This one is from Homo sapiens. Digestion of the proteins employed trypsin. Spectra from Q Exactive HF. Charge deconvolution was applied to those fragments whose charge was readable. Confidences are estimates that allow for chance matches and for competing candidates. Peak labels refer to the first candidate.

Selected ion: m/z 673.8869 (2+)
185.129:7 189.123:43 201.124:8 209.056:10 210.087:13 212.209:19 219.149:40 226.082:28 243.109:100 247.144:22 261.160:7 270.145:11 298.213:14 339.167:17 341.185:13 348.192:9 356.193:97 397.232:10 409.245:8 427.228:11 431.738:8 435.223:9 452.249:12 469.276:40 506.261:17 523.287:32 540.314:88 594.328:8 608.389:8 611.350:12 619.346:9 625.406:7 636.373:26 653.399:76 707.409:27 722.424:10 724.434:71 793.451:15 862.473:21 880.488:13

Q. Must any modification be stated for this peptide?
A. No.

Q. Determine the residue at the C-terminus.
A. Alanine (A)

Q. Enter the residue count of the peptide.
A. 13 residues in total.

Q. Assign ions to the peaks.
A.
m/z 185.129: internal LA
m/z 189.123: y2
m/z 201.124: internal SL
m/z 219.149: internal FV-CO
m/z 226.082: b2-NH3
m/z 243.109: b2
m/z 247.144: internal FV
m/z 261.160: internal LF
m/z 298.213: internal LLA
m/z 339.167: b3-NH3
m/z 348.192: internal SLF
m/z 356.193: b3
m/z 435.223: internal SSLF
m/z 452.249: b4-NH3
m/z 469.276: b4
m/z 523.287: b5-NH3
m/z 540.314: b5
m/z 625.406: a6
m/z 636.373: b6-NH3
m/z 653.399: b6
m/z 707.409: b7-NH3
m/z 724.434: b7
m/z 793.451: b8-H2O
m/z 880.488: b9-H2O

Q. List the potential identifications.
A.
- NQLLAIASSLFVA (prob. 99%)